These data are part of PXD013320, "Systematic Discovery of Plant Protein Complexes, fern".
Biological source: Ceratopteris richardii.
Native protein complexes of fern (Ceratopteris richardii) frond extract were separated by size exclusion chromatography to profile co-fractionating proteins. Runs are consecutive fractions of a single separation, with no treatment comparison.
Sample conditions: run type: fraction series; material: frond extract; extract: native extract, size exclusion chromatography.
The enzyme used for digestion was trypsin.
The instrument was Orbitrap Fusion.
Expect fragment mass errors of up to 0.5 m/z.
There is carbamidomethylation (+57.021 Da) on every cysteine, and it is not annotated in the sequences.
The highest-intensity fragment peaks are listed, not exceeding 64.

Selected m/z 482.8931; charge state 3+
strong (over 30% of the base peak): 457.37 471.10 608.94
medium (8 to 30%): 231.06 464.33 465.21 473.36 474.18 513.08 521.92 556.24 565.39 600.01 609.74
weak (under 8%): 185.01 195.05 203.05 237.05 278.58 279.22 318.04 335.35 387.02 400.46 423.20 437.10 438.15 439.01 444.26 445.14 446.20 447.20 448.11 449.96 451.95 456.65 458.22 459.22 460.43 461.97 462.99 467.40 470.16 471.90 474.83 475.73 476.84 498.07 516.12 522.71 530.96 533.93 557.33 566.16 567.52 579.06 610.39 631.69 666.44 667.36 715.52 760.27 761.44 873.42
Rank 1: DDSSEPFLPFHR, very strong
Molecular formula: C65H91N17O21
Calculated mass: 1445.6575 Da
Error: -0.0 ppm
Intensity explained: 50%
Bond coverage: 6 of 11
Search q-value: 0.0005
Protein match: SMP-30/Gluconolactonase/LRE-like region domain-containing protein (KP509_08G052000, A0A8T2UAG0)
Residues: 40-51
Protein's organism: Ceratopteris richardii
Measured neutral mass: 1445.657 Da
Matched peaks: [(231.06, "b2"), (318.04, "b3"), (457.37, "y7++"), (513.08, "y8-H2O++ or y8-NH3++"), (516.12, "b5-H2O"), (521.92, "y8++"), (556.24, "y4"), (557.33, "y4 13C"), (565.39, "y9++"), (600.01, "y10-H2O++"), (608.94, "y10++"), (666.44, "y11++"), (760.27, "b7-H2O"), (761.44, "b7-H2O 13C")]